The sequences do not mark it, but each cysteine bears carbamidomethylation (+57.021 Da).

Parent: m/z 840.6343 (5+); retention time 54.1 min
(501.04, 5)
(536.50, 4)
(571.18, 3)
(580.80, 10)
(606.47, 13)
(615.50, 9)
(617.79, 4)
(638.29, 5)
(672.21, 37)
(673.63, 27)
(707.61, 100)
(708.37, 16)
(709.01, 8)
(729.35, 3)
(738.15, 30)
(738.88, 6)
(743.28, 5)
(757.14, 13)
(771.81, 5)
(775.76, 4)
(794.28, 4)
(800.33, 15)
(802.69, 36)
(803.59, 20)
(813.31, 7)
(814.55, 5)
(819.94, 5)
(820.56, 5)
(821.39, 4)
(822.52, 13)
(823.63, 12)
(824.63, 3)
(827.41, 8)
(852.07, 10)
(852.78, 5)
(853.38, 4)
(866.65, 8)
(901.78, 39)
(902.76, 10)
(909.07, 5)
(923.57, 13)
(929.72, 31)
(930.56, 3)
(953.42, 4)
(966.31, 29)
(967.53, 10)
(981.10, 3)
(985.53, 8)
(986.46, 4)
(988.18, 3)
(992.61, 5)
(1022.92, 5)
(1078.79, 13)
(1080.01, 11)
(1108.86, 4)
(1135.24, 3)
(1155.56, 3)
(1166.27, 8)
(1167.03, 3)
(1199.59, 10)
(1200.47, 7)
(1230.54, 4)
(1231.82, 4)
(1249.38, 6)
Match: RMQFQHATASALAPQTEDGDLEVVEEPQAGAVPVRPEPK
Probability correct: 0.99
Close rivals: none
Mass error: +14.2 ppm; Matched intensity: 59%; Neutral mass: 4198.135 Da; Order not shown by the fragments: R1-A11, P14-E17, D18-D20, P27-V32, P33-K39
Marked peaks: b11++ (615.50) | b12++ (672.21) | y13++ (673.63) | b13++ (707.61) | y14++ (738.15) | b21+++ (757.14) | b22+++ or a6 (800.33) | y15++ (802.69) | y7 (822.52) | y16++ (852.07) | y17++ (901.78) | y26+++ (929.72) | y18++ (966.31) | b20++ (1078.79) | b21++ (1135.24) | y22++ (1166.27) | b22++ (1199.59)

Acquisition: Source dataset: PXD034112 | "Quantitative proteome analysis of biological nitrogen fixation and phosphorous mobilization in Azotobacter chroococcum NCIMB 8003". Experimental condition: organism: Azotobacter chroococcum; strain: NCIMB 8003; material: cells. For digestion, trypsin was used. Instrument: Orbitrap Fusion; fragmentation: CID. Fragment tolerance: 0.5 m/z.